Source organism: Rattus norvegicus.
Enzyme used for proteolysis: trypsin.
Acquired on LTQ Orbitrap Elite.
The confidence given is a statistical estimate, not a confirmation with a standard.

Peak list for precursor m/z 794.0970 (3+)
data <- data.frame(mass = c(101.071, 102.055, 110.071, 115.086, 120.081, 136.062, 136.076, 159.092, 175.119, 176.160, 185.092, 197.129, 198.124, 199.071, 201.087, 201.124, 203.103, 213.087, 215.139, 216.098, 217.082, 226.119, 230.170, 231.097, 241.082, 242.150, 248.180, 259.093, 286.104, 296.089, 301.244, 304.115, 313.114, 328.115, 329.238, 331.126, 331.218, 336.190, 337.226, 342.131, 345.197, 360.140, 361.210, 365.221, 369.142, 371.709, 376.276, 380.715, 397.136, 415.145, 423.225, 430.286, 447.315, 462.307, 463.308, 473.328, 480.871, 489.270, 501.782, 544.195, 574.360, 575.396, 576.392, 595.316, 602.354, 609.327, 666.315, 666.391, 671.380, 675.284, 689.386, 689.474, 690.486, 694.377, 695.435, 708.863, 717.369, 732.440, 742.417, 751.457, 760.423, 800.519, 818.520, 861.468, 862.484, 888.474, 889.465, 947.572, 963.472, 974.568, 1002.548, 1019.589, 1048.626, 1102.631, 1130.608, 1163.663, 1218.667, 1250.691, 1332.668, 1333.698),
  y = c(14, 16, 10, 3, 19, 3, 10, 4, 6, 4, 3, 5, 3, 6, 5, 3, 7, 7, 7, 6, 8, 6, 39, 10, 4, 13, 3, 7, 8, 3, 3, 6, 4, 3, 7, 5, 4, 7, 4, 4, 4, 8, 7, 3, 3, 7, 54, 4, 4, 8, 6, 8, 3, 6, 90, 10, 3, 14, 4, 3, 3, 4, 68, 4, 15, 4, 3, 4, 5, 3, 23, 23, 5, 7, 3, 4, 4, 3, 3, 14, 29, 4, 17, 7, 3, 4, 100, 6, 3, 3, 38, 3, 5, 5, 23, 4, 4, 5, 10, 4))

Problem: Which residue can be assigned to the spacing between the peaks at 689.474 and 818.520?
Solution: Gap: 129.046 | Match: glutamate (E) | Residue mass: 129.043

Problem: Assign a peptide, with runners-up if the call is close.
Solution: [TMT6plex]-MQLSAELQSDTEEILSK[TMT6plex] 0.99

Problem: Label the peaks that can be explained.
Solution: 101.071: imm(Q); 102.055: imm(E); 199.071: DT-H2O internal; 201.087: AE internal; 201.124: LS internal; 203.103: TE-CO internal; 213.087: TE-H2O internal; 216.098: QS internal; 217.082: DT internal; 230.170: tag ion; 231.097: TE internal; 241.082: EE-H2O internal; 242.150: QL internal; 259.093: EE internal; 286.104: SDT-H2O internal; 304.115: SDT internal; 313.114: QSD-H2O internal; 331.126: QSD internal; 342.131: TEE-H2O internal; 360.140: TEE internal; 361.210: b1; 376.276: y1; 463.308: y2; 489.270: b2; 574.360: a3; 576.392: y3; 602.354: b3; 671.380: b4-H2O; 689.386: b4; 689.474: y4; 742.417: b5-H2O; 760.423: b5; 818.520: y5; 861.468: a6; 889.465: b6; 1002.548: b7; 1130.608: b8; 1332.668: b10

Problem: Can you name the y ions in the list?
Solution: y1, y2, y3, y4 and y5.

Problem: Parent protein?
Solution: U5 small nuclear ribonucleoprotein 200 kDa helicase (Snrnp200, F1LNJ2), residues 1905 to 1921.

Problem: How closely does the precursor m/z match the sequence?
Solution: The calculated value is m/z 794.0942, and the resulting error is +3.5 ppm.

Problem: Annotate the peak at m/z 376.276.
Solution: For m/z 376.276, the assignment is y1: the last residue (K), charge 1+.